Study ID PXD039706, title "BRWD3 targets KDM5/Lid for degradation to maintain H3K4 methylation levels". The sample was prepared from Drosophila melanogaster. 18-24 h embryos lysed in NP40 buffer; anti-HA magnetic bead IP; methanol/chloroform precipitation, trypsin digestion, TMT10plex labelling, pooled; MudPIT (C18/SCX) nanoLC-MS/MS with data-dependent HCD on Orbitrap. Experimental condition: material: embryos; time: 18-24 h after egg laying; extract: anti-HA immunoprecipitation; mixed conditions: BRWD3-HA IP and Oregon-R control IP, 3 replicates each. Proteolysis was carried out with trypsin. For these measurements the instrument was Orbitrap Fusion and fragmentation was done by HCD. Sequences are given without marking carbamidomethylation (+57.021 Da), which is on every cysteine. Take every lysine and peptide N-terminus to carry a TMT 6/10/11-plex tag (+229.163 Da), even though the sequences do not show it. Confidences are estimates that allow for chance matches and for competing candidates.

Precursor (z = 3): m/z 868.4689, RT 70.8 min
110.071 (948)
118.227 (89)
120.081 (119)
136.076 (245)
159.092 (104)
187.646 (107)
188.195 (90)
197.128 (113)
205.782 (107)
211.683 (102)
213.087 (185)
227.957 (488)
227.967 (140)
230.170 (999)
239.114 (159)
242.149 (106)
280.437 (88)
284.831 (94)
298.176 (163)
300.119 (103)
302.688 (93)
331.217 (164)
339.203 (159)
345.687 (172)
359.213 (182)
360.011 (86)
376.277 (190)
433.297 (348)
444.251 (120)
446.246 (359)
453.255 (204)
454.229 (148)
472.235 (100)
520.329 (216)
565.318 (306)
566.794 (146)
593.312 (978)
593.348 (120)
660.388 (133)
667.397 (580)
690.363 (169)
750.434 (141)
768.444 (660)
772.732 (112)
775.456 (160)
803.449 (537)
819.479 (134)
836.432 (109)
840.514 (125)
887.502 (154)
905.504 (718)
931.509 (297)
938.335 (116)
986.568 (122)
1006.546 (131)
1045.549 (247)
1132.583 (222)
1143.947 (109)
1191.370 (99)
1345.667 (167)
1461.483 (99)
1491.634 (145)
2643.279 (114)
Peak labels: 376.277 y1, 433.297 y2, 520.329 y3, 667.397 y4, 768.444 y5, 905.504 y6, 453.255 y6++, 359.213 b1, 446.246 b2, 593.312 b3, 690.363 b4, 803.449 b5, 931.509 b6, 1045.549 b7, 1132.583 b8, 750.434 y5-H2O, 444.251 y6-H2O++, 331.217 a1, 565.318 a3, 775.456 a5, 213.087 int(PD), 239.114 int(HT), 242.149 int(IQ), 300.119 int(SPD), 339.203 int(PIQ), 454.229 int(PDLQ), 110.071 Imm-H, 120.081 Imm-F, 230.170 cleaved tag
Matches:
  ESFPIQNSPDLQIHTFSGK [secure, 99%]
Modifications: only the fixed ones | Precursor mass error: +2.0 ppm | Intensity explained: 68% | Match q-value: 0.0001 | Neutral mass: 2602.385 Da | Order not fixed by the main ion series: P9-I13